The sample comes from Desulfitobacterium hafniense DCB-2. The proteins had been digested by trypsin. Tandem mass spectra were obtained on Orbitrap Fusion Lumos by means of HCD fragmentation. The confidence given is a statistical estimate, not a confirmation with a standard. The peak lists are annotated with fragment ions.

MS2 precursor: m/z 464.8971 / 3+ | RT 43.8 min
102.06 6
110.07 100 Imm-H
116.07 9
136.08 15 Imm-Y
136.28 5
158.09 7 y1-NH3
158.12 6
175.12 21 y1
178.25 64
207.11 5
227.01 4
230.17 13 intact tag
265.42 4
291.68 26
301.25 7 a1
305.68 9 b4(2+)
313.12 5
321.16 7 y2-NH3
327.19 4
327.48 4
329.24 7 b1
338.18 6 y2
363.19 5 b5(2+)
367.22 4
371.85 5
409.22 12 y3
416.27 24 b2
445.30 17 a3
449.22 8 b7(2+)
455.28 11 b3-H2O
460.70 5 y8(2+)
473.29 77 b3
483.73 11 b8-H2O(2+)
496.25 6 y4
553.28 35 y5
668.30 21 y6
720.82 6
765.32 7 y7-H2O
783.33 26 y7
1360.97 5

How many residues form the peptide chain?
It contains 11 residues.

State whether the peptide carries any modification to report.
Yes. To be listed: a TMT 6/10/11-plex tag on the N-terminus and deamidation on N6.

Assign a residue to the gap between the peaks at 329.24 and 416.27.
The observed gap, 87.03, agrees with the residue mass of serine (S), 87.03.

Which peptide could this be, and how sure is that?
1. (tmt)-VSGHDN(deam)GSAYR 0.99

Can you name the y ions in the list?
y1, y2, y3, y4, y5, y6, y7 and y8.

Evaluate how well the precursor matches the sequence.
+4.5 ppm, based on a calculated m/z of 464.8950.

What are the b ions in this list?
b1, b2, b3, b4, b5 and b7.

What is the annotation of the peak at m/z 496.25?
The annotation at m/z 496.25 is y4, which stands for the last 4 residues (SAYR), charge 1+.